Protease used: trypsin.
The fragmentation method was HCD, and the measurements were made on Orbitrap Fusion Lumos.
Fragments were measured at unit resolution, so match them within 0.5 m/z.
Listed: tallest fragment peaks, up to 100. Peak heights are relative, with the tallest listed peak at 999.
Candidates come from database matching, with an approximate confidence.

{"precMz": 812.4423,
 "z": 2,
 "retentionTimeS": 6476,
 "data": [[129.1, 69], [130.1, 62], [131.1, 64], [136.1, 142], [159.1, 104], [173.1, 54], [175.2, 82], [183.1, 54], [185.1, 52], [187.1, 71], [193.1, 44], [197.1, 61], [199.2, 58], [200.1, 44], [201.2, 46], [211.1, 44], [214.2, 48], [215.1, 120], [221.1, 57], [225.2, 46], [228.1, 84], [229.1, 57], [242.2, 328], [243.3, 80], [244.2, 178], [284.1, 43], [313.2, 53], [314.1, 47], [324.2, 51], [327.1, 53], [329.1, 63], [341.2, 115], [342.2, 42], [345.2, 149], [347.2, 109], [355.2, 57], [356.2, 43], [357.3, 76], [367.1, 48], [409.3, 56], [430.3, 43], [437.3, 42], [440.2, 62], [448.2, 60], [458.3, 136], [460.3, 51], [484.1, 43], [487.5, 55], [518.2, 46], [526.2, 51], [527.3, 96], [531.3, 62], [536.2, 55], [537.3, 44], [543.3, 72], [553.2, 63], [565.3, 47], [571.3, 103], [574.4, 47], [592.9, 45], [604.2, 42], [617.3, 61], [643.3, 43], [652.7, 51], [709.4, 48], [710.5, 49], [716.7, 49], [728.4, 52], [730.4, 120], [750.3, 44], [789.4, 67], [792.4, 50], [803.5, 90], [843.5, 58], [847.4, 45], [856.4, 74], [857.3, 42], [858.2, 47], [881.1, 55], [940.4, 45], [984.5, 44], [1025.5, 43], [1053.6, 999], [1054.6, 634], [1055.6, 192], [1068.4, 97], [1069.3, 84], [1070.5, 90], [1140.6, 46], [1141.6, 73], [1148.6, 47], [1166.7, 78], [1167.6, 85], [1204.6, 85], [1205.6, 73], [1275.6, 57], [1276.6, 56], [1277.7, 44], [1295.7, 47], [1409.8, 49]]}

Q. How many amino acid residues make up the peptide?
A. Its length is 13 residues.

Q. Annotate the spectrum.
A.
mz,ion
175.2,y1 +R
518.2,y3 +C[Nethylmaleimide]D
617.3,y4 +V
730.4,y5 +I
843.5,y6 +I
1053.6,y8 +PL
527.3,y8^2+
1166.7,y9 +L
1409.8,y11 +DQ
215.1,b2 +LT
458.3,b4 +DQ
571.3,b5 +L
1148.6,y9-H2O
197.1,b2-H2O
440.2,b4-H2O
187.1,a2
430.3,a4
543.3,a5
803.5,prec-H2O^2+
1054.6,y8 isotope

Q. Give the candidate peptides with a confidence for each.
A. LTDQLPLIIVC[Nethylmaleimide]DR (prob. 99%)

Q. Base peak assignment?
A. You are looking at y8 at m/z 1053.6, which corresponds to the last 8 residues (PLIIVCDR), charge 1+.

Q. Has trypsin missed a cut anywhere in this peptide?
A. Missed cleavages: none.

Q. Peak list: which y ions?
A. y1, y3, y4, y5, y6, y8, y9 and y11.